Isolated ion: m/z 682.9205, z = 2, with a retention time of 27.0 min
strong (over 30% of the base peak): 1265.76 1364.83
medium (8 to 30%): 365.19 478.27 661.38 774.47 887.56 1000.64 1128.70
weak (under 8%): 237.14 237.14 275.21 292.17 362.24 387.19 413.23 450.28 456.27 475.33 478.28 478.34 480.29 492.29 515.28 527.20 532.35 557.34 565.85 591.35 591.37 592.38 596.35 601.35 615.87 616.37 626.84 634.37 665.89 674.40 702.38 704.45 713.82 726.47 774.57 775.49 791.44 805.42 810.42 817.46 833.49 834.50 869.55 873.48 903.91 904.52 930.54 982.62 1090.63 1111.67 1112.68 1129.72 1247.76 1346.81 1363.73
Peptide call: VHQILIEGISKK 99%
Modifications: none
Elemental formula: C62H109N17O17
Monoisotopic mass: 1363.8187 Da
Bond coverage: 10 of 11
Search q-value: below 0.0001
Species: Chryseobacterium nematophagum
Observed mass: 1363.826 Da
Marked peaks: 237.14 (b2), 275.21 (y2), 362.24 (y3), 365.19 (b3), 387.19 (int. EGIS), 450.28 (a4), 475.33 (y4), 478.28 (b4), 532.35 (y5), 591.37 (b5), 601.35 (b11-NH3^2+), 661.38 (y6), 674.40 (precursor-NH3^2+), 704.45 (b6), 774.47 (y7), 833.49 (b7), 869.55 (y8-H2O), 873.48 (b8-NH3), 887.56 (y8), 982.62 (y9-H2O), 1000.64 (y9), 1090.63 (b10), 1111.67 (y10-NH3), 1112.68 (y10-NH3 isotope), 1128.70 (y10), 1247.76 (y11-H2O), 1265.76 (y11), 1364.83 (precursor)

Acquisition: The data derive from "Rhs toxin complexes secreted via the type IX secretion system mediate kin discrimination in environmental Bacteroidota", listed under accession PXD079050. Organism: Chryseobacterium nematophagum. Sample conditions: material: culture supernatant (secreted proteins); time: overnight culture; extract: TCA precipitation. Digested with trypsin. The data come from timsTOF HT.